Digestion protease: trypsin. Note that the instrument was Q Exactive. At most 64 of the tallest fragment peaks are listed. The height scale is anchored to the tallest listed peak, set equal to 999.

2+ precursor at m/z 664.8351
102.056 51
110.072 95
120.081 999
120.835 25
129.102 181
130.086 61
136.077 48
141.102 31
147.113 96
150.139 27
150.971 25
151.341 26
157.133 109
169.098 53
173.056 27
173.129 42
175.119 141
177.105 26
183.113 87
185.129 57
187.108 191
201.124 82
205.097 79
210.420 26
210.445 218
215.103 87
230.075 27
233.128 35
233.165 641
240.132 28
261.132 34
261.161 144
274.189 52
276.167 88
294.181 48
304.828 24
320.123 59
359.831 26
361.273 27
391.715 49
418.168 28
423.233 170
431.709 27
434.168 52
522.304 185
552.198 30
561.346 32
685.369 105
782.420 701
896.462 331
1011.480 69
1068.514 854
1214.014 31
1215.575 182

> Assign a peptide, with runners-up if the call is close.
IFGDNPYVFTR
Certainty: high
Could also be: nothing close

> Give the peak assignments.
120.081 is imm(F), 1068.514 is y9, 782.420 is y6, 233.165 is a2, 896.462 is y7, 522.304 is y4, 1215.575 is y10, 423.233 is y3, 261.161 is b2, 175.119 is y1, 685.369 is y5, 276.167 is y2, 205.097 is int FG, 1011.480 is y8, 320.123 is int FGD, 434.168 is int FGDN, 391.715 is y6²⁺, 136.077 is imm(Y), 230.075 is int DN, 173.056 is int GD

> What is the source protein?
Type II restriction enzyme BsuMI component YdiS (ydiS, O34885), residues 55 to 65.

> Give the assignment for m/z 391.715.
At m/z 391.715: y6²⁺, corresponding to the last 6 residues (PYVFTR), charge 2+.

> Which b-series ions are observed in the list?
b2.

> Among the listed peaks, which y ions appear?
y1, y2, y3, y4, y5, y6, y7, y8, y9 and y10.